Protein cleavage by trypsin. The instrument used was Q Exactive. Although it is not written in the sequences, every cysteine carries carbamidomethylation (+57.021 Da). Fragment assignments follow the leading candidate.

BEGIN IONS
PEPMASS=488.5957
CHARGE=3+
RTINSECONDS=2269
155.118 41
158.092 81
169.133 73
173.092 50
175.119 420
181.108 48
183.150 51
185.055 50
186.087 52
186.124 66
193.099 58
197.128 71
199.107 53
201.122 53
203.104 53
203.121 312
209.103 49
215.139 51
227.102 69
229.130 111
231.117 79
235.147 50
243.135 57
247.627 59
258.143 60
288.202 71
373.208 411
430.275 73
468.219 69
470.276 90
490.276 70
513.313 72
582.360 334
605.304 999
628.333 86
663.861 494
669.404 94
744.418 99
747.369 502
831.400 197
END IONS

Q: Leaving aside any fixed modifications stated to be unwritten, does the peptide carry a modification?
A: Negative.

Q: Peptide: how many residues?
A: 13 residues long.

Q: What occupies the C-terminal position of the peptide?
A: R = arginine.

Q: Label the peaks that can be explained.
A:
| m/z | ion |
|---|---|
| 175.119 | y1 |
| 430.275 | y4 |
| 628.333 | y11++ |
| 663.861 | y12++ |
| 209.103 | b2 |
| 247.627 | b4++ |
| 468.219 | b8++ |
| 158.092 | y1-NH3 |
| 181.108 | a2 |

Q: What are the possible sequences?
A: HAERPENTVVGVR
Match confidence: 99%

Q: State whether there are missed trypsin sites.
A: It has none.

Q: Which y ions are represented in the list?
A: y1, y4, y11 and y12.

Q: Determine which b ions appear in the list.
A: b2, b4 and b8.